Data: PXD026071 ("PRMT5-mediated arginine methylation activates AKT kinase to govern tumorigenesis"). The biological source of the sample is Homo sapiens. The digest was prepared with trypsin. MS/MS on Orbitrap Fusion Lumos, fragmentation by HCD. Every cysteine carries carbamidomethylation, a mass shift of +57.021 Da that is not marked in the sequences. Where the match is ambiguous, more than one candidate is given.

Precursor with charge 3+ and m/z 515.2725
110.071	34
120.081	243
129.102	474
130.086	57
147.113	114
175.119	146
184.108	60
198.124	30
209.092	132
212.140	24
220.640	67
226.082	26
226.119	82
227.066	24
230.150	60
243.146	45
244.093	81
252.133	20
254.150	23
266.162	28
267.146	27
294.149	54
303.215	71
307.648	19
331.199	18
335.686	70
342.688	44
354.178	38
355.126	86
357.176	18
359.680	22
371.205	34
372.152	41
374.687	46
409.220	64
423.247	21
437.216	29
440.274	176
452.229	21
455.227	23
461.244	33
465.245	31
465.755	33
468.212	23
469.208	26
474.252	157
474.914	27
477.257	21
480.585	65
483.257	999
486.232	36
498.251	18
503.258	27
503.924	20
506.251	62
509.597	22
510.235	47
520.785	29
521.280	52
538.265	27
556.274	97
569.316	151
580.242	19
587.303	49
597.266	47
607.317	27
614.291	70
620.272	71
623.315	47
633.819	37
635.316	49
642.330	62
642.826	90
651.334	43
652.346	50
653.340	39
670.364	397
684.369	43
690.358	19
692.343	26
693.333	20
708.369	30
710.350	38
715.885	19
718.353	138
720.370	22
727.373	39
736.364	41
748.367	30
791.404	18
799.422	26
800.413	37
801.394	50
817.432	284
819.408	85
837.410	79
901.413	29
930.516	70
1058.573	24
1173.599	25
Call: NKQDQLFTEHKR
Confidence: almost certain
Modifications: none | Theoretical neutral mass: 1542.7903 Da | Error: +3.5 ppm | Share of listed intensity explained: 42% | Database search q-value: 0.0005 | From protein: GATOR2 complex protein WDR24 (WDR24, Q96S15) | Residues the ladder does not order: none
Explained peaks: y1 175.119, y2 303.215, y3 440.274, y3^2+ 220.640, y4 569.316, y5 670.364, y5^2+ 335.686, y6 817.432, y6^2+ 409.220, y7 930.516, y8 1058.573, y9 1173.599, y9^2+ 587.303, y10^2+ 651.334, y11^3+ 477.257, b2 243.146, b3 371.205, b4 486.232, b5 614.291, b5^2+ 307.648, b6 727.373, y3-17 423.247, y5-17 653.340, y6-18 799.422, y6-17 800.413, y8-18^2+ 520.785, y8-17^2+ 521.280, y10-18^2+ 642.330, y10-17^2+ 642.826, b2-17 226.119, b3-17 354.178, b4-17 469.208, b5-17 597.266, b6-17 710.350, precursor-17^3+ 509.597, internal QD 244.093, internal HK 266.162, internal DQL 357.176, internal QDQ 372.152, imm H 110.071, imm F 120.081